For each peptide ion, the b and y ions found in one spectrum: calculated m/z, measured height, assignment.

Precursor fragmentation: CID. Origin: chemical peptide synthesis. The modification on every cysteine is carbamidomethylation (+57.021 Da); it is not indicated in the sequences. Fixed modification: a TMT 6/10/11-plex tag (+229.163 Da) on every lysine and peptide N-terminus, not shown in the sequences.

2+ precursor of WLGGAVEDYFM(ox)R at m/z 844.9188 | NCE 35
416.25	2	b1
529.33	2	b2
632.29	4	y4
813.48	100	b6
942.52	1	b7
1057.55	7	b8
1160.50	1	y10

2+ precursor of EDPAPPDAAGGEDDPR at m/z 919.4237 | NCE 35
272.17	33	y2
359.21	5	b1
387.20	1	y3
474.24	59	b2
571.29	2	b3
642.33	14	b4
745.31	2	y7
816.35	1	y8
887.39	23	y9
951.46	30	b7
1022.50	2	b8
1093.54	17	b9
1150.56	1	b10
1196.52	10	y12
1336.62	2	b12
1364.61	47	y14
1451.65	8	b13
1479.63	1	y15
1566.68	100	b14

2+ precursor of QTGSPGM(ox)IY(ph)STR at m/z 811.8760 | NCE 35
276.17	2	y2
358.23	32	b1
363.20	3	y3
459.28	22	b2
510.71	2	y8 2+
516.30	26	b3
554.23	1	y9 2+
582.74	1	y10 2+
603.33	100	b4
606.23	8	y4
633.27	3	y11 2+
700.38	42	b5
719.31	13	y5
757.40	25	b6
866.35	6	y6
904.44	8	b7
923.37	40	y7
1017.52	18	b8
1020.42	99	y8
1107.45	18	y9
1164.48	15	y10
1260.55	9	b9
1265.52	37	y11
1347.59	2	b10
1448.63	7	b11

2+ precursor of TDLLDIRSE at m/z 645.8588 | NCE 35
331.22	1	b1
446.24	13	b2
504.28	100	y4
528.82	4	b7 2+
559.33	5	b3
572.33	8	b8 2+
619.30	1	y5
672.41	3	b4
732.39	1	y6
787.44	99	b5
845.47	8	y7
900.52	2	b6
960.50	2	y8

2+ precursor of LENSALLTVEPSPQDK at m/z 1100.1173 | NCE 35
343.25	2	b1
376.28	25	y1
472.30	6	b2
491.30	5	y2
586.34	7	b3
671.87	1	y10 2+
673.37	10	b4
716.41	36	y4
744.41	27	b5
803.45	6	y5
857.49	48	b6
900.50	100	y6
970.58	58	b7
1029.54	27	y7
1071.62	25	b8
1128.61	17	y8
1170.69	12	b9
1229.66	39	y9
1299.74	70	b10
1342.74	20	y10
1455.83	10	y11
1483.82	6	b12
1526.86	4	y12
1613.89	3	y13
1708.93	1	b14
1727.94	3	y14
1823.96	11	b15
1856.98	2	y15

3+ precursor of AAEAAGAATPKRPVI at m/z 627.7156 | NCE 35
301.21	29	b1
328.22	5	y3
372.24	19	b2
421.29	5	y5 2+
469.82	43	y6 2+
484.32	10	y4
501.29	52	b3
520.34	24	y7 2+
555.86	14	y8 2+
572.32	48	b4
591.38	19	y9 2+
619.89	14	y10 2+
643.36	29	b5
655.41	19	y11 2+
690.93	100	y12 2+
699.41	24	b11 2+
700.38	86	b6
755.45	52	y13 2+
771.42	52	b7
777.46	10	b12 2+
790.97	67	y14 2+
825.99	10	b13 2+
841.58	14	y5
842.46	57	b8
938.63	52	y6
943.50	19	b9
1039.68	14	y7
1040.56	10	b10
1110.72	14	y8
1238.78	10	y10

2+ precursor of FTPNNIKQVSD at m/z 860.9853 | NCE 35
377.24	24	b1
478.29	32	b2
573.82	1	y8 2+
575.34	1	b3
622.35	2	y9 2+
637.39	40	b7 2+
672.87	5	y10 2+
689.38	7	b4
701.42	97	b8 2+
750.95	100	b9 2+
794.47	63	b10 2+
803.42	40	b5
805.46	32	y5
916.51	12	b6
918.55	8	y6
1032.59	4	y7
1146.63	4	y8
1243.68	57	y9
1273.77	3	b7
1344.73	23	y10

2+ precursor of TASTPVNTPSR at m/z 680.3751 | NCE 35
287.65	12	y5 2+
331.22	37	b1
359.20	18	y3
385.71	1	y7 2+
402.26	35	b2
460.25	16	y4
479.75	3	y9 2+
489.29	40	b3
574.29	11	y5
590.33	71	b4
673.36	2	y6
687.39	1	b5
770.42	100	y7
786.46	44	b6
871.46	26	y8
900.50	40	b7
958.50	67	y9
1001.55	45	b8
1029.53	69	y10
1185.63	17	b10

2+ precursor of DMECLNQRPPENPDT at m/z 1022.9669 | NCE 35
345.20	7	b1
476.24	4	b2
605.28	11	b3
638.80	4	b8 2+
672.28	2	y6
735.86	1	b10 2+
765.31	6	b4
769.34	33	y7
800.38	29	b11 2+
857.40	54	b12 2+
878.39	6	b5
905.92	6	b13 2+
925.44	7	y8
963.44	100	b14 2+
992.44	31	b6
1053.50	2	y9
1120.50	8	b7
1167.54	7	y10
1276.60	29	b8
1280.62	3	y11
1440.65	9	y12
1569.70	2	y13
1599.75	3	b11
1700.74	7	y14
1713.79	2	b12

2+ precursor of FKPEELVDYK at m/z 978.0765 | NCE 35
376.28	10	y1
377.24	5	b1
539.34	100	y2
545.32	3	b5 2+
601.86	3	b6 2+
651.40	1	b7 2+
654.37	12	y3
708.91	18	b8 2+
734.50	44	b2
753.43	6	y4
790.44	16	b9 2+
831.55	1	b3
866.52	12	y5
960.59	14	b4
995.56	8	y6
1089.63	15	b5
1124.60	2	y7
1202.72	9	b6
1221.66	47	y8
1301.79	13	b7
1416.81	95	b8
1578.91	5	y9
1579.88	7	b9